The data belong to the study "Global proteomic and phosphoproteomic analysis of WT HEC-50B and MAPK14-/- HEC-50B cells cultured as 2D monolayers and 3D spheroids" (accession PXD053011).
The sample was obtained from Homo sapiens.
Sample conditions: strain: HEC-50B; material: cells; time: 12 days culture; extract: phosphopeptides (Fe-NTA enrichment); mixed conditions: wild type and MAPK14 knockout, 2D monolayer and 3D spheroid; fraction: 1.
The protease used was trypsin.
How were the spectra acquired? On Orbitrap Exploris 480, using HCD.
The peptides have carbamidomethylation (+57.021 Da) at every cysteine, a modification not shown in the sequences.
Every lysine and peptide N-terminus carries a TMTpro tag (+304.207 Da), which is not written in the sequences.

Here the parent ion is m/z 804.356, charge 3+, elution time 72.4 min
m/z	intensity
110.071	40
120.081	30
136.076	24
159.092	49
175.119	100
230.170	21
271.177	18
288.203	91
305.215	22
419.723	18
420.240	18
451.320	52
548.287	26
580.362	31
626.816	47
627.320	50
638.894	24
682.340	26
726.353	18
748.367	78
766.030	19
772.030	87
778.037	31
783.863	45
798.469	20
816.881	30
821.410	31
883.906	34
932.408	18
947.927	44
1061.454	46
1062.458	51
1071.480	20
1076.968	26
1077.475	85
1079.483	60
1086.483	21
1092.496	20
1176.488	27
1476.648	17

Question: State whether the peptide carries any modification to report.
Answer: Yes; phosphorylation on S9.

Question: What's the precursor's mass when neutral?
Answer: (m/z − 1.00728) × 3 = 2410.046 Da.

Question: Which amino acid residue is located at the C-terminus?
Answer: R = arginine.

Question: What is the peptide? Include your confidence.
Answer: DFDRWLDES[Phospho]DAEMELR (prob. 0.99)

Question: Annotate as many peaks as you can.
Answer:
120.081: imm(F)
159.092: imm(W)
175.119: y1+
271.177: y2-NH3+
288.203: y2+
305.215: tag ion
419.723: b4++
420.240: b1+
548.287: y4+
626.816: b7++
627.320: b7++ iso1
682.340: b3+
748.367: y6+
821.410: b4-NH3+
1061.454: y9-H3PO4+
1062.458: y9-H3PO4+ iso1
1176.488: y10-H3PO4+

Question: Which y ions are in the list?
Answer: y1, y2, y4 and y6.

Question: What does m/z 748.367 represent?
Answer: m/z 748.367: y6+, the last 6 residues (AEMELR), charge 1+.

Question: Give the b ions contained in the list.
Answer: b1, b3, b4 and b7.

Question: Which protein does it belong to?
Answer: Very-long-chain (3R)-3-hydroxyacyl-CoA dehydratase 3 (HACD3, Q9P035), residues 106 to 121.